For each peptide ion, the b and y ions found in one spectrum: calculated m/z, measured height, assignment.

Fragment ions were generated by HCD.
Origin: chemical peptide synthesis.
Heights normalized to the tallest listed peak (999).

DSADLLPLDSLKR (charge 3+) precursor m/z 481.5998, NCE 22
"175.119","10" y1
"203.066","310" b2
"274.103","50" b3
"389.130","100" b4
"414.751","709" y7++
"471.293","559" y8++
"502.214","50" b5
"503.330","20" y4
"527.835","320" y9++
"585.348","859" y10++
"615.298","20" b6
"618.357","30" y5
"620.867","999" y11++
"664.383","40" y12++
"731.441","20" y6
"828.494","330" y7
"941.578","10" y8

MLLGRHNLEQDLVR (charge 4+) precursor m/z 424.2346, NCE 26
"175.119","330" y1
"194.139","40" y3++
"245.132","170" b2
"274.187","999" y2
"354.702","20" b6++
"355.527","40" b9+++
"358.216","10" b3
"387.271","579" y3
"411.724","340" b7++
"415.237","10" b4
"436.556","20" b11+++
"468.266","240" b8++
"483.936","110" y12+++
"502.298","589" y4
"521.630","130" y13+++
"532.787","529" b9++
"596.816","140" b10++
"630.357","270" y5
"654.330","609" b11++
"668.858","120" y11++
"708.397","70" b6
"725.400","80" y12++
"759.400","80" y6
"760.406","40" b13++
"822.440","50" b7
"1064.567","20" b9

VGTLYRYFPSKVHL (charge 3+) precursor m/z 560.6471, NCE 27
"132.102","140" y1
"157.097","160" b2
"258.145","90" b3
"269.161","270" y2
"340.708","160" y6++
"368.229","70" y3
"414.242","30" y7++
"496.324","20" y4
"500.766","30" b8++
"573.825","30" y9++
"583.356","80" y5
"655.356","260" y10++
"656.856","30" b11++
"680.409","440" y6
"690.393","30" b6
"706.390","30" b12++
"711.898","210" y11++
"762.422","430" y12++
"774.920","50" b13++
"790.933","999" y13++
"827.477","20" y7
"853.457","70" b7
"990.541","20" y8
"1000.525","80" b8
"1312.705","40" b11

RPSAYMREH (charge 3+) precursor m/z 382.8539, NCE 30
"156.077","529" y1
"254.161","160" b2
"285.119","60" y2
"286.634","80" y4++
"341.193","400" b3
"368.166","120" y5++
"403.684","50" y6++
"412.230","999" b4
"431.721","450" b7++
"441.220","430" y3
"495.727","100" y8++
"496.243","410" b8++
"572.261","839" y4
"575.294","320" b5
"706.334","70" b6
"735.324","290" y5
"806.361","80" y6
"893.393","180" y7
"990.446","60" y8

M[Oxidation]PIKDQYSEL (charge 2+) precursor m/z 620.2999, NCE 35
"132.102","999" y1
"245.095","595" b2
"261.145","128" y2
"348.177","149" y3
"358.180","872" b3
"365.184","85" b6++
"446.715","64" b7++
"486.274","106" b4
"490.231","106" b8++
"601.301","234" b5
"729.360","425" b6
"882.420","298" y7
"892.423","255" b7
"979.455","213" b8
"995.504","106" y8
"1092.557","128" y9
"1108.498","85" b9

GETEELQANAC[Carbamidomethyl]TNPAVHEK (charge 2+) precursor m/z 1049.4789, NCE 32
"187.071","250" b2
"276.155","150" y2
"288.119","220" b3
"413.214","839" y3
"417.162","190" b4
"512.283","250" y4
"546.204","170" b5
"659.288","190" b6
"680.373","939" y6
"720.338","90" y13++
"787.347","150" b7
"794.416","200" y7
"858.384","140" b8
"895.463","180" y8
"956.447","90" y17++
"1043.464","120" b10
"1055.494","410" y9
"1126.531","470" y10
"1240.574","659" y11
"1311.611","999" y12
"1439.670","400" y13
"1552.754","350" y14

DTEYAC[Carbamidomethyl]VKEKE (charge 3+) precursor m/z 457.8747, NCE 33
"148.060","559" y1
"203.103","230" y3++
"217.082","549" b2
"276.155","470" y2
"316.684","40" y5++
"396.700","619" y6++
"405.198","230" y3
"432.218","999" y7++
"513.750","899" y8++
"533.293","669" y4
"578.271","170" y9++
"632.361","480" y5
"792.392","579" y6
"863.429","609" y7
"1026.492","40" y8

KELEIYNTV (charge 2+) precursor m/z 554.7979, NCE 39
"118.086","669" y1
"219.134","999" y2
"258.145","390" b2
"333.177","20" y3
"371.229","440" b3
"496.258","30" b8++
"500.271","470" b4
"613.356","809" b5
"776.419","280" b6
"890.462","130" b7
"991.509","10" b8

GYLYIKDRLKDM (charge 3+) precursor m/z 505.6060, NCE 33
"150.058","98" y1
"221.092","426" b2
"265.085","82" y2
"331.686","33" y5++
"334.176","131" b3
"393.180","65" y3
"453.247","262" y7++
"497.239","16" b4
"509.789","459" y8++
"591.321","999" y9++
"625.866","33" b10++
"647.863","835" y10++
"662.365","82" y5
"683.380","16" b11++
"777.392","197" y6
"905.487","410" y7
"1018.571","164" y8